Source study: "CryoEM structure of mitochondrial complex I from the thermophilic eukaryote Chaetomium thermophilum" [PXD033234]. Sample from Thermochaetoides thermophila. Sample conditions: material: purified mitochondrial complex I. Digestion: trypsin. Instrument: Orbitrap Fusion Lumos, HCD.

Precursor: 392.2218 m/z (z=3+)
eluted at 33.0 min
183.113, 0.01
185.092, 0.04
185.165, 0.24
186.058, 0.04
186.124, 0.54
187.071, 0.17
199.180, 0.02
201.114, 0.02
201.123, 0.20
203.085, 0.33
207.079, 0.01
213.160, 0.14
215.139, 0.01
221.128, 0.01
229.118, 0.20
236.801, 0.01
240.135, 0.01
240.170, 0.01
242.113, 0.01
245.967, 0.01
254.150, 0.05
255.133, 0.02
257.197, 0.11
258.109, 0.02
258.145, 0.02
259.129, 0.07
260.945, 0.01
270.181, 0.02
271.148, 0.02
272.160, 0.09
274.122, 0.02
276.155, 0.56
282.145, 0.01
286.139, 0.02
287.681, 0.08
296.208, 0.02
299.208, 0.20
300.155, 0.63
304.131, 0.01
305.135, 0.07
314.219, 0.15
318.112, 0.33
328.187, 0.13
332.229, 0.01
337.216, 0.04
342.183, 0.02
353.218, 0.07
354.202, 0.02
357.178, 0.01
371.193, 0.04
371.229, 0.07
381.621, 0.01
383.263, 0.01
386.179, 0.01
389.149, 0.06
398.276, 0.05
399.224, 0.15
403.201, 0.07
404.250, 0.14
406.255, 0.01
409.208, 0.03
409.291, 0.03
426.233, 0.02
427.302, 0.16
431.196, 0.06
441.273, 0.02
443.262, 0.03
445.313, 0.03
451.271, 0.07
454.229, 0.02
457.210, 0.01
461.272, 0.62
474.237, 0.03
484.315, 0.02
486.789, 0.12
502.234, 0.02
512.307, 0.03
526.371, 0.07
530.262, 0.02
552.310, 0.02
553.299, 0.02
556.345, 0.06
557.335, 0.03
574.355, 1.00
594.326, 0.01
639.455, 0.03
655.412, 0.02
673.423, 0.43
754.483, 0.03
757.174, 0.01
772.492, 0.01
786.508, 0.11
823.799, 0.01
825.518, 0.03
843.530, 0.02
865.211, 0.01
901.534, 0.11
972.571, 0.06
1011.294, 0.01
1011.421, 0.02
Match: AMADLVLGKKE
How sure: near certain
Modified residues: none
Theoretical neutral mass: 1173.6427 Da
Mass error: +0.7 ppm
Share of listed intensity explained: 84%
Bonds covered: 9 of 10
Protein match: FAD-dependent oxidoreductase 2 FAD-binding domain-containing protein (CTHT_0020680, G0S3E1)
Residues: 560-570
Taxon: Chaetomium thermophilum
Observed mass: 1173.644 Da
Residues whose order the peaks leave open: K10-E11
Labelled peaks: 185.165 is internal LV-CO | 186.124 is internal GK | 187.071 is internal AD | 201.123 is internal DL-CO | 203.085 is b2 | 213.160 is internal LV | 229.118 is internal DL | 257.197 is internal KK | 258.145 is y2-H2O | 259.129 is y2-NH3 | 270.181 is internal VLG | 274.122 is b3 | 276.155 is y2 | 287.681 is y5++ | 299.208 is internal LGK | 300.155 is internal ADL | 314.219 is internal GKK | 318.112 is internal MAD | 328.187 is internal DLV | 337.216 is y6++ | 383.263 is internal LVLG | 389.149 is b4 | 398.276 is internal VLGK | 399.224 is internal ADLV | 404.250 is y3 | 427.302 is internal LGKK | 431.196 is internal MADL | 441.273 is internal DLVL | 443.262 is y4-H2O | 451.271 is y8++ | 461.272 is y4 | 474.237 is a5 | 486.789 is y9++ | 502.234 is b5 | 552.310 is y10++ | 556.345 is y5-H2O | 574.355 is y5 | 655.412 is y6-H2O | 673.423 is y6 | 786.508 is y7 | 901.534 is y8 | 972.571 is y9